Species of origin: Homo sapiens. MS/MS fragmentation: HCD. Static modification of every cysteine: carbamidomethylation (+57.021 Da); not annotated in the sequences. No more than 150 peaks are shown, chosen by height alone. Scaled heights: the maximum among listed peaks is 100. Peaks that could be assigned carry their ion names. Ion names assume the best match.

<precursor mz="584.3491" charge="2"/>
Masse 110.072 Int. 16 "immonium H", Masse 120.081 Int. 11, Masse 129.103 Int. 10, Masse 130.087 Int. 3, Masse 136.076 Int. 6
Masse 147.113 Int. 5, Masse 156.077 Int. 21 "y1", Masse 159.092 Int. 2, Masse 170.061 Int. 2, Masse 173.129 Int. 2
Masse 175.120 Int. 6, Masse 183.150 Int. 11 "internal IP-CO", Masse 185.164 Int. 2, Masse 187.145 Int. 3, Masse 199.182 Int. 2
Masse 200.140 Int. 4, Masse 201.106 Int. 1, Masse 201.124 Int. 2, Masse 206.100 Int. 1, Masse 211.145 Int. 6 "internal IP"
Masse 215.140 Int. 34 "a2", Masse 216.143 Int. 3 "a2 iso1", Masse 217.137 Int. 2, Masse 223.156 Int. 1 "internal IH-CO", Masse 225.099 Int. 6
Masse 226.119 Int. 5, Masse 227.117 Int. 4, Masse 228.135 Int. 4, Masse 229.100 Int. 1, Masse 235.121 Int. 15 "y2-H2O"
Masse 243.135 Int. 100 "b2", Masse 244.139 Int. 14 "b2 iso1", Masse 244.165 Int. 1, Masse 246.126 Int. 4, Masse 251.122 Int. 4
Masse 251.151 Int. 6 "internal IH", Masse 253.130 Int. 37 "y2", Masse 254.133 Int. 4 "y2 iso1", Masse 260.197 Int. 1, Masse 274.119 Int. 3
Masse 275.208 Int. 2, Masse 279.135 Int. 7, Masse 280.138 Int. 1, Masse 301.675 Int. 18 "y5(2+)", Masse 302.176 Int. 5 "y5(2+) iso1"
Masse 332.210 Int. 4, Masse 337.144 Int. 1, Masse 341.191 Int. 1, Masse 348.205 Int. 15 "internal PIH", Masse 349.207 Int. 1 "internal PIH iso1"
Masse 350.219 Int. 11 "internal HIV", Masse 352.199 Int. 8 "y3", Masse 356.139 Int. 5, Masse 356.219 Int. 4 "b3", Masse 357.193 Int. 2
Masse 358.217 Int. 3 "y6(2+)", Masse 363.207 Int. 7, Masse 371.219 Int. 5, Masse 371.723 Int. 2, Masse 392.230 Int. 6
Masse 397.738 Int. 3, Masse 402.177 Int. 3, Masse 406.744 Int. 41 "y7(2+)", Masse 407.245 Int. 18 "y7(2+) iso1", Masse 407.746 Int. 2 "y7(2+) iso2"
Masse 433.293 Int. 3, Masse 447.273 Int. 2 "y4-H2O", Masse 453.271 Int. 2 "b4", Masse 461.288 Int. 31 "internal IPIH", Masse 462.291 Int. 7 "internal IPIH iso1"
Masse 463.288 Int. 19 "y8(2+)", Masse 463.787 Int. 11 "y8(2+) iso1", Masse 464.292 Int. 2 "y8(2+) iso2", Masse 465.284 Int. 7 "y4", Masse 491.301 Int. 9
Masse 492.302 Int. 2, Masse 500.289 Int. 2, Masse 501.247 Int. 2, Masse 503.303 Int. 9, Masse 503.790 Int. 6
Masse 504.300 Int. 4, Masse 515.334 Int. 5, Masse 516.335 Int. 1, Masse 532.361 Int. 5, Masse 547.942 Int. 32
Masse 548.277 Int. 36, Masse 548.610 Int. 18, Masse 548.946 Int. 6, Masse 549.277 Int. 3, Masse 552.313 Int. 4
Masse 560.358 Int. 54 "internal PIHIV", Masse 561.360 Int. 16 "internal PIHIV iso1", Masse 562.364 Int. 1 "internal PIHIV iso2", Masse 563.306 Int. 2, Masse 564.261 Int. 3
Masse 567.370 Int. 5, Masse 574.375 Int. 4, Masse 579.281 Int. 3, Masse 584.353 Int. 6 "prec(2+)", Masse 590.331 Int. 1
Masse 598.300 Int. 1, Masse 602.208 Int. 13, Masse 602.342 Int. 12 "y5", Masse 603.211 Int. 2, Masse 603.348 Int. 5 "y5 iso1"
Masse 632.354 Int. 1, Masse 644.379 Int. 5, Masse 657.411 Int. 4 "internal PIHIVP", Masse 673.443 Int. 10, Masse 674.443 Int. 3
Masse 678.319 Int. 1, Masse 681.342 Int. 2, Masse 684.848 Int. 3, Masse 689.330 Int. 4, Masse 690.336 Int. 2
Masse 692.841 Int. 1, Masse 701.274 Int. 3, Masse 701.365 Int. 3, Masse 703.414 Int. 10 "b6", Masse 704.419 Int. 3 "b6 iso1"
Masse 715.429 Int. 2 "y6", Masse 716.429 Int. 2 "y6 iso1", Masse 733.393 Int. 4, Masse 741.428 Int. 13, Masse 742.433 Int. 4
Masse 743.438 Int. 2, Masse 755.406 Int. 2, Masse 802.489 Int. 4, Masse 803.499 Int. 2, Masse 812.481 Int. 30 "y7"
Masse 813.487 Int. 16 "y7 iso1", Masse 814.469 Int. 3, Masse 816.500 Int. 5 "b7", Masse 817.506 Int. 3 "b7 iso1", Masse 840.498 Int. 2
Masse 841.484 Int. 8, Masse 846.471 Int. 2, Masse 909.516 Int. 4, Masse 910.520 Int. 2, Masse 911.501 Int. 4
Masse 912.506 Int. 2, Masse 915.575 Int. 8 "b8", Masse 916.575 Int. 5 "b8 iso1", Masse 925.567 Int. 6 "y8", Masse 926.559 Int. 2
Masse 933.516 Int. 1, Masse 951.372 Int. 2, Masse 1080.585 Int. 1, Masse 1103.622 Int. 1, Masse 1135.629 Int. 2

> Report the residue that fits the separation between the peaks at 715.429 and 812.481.
The gap amounts to 97.052; the matching residue is proline (P) at residue mass 97.053.

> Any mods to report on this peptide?
Nope.

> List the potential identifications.
IEIPIHIVPH, probability 99%

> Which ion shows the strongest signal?
m/z 243.135: b2, the first 2 residues (IE), charge 1+.

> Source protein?
Lys-63-specific deubiquitinase BRCC36 (BRCC3, P46736), residues 212 to 221.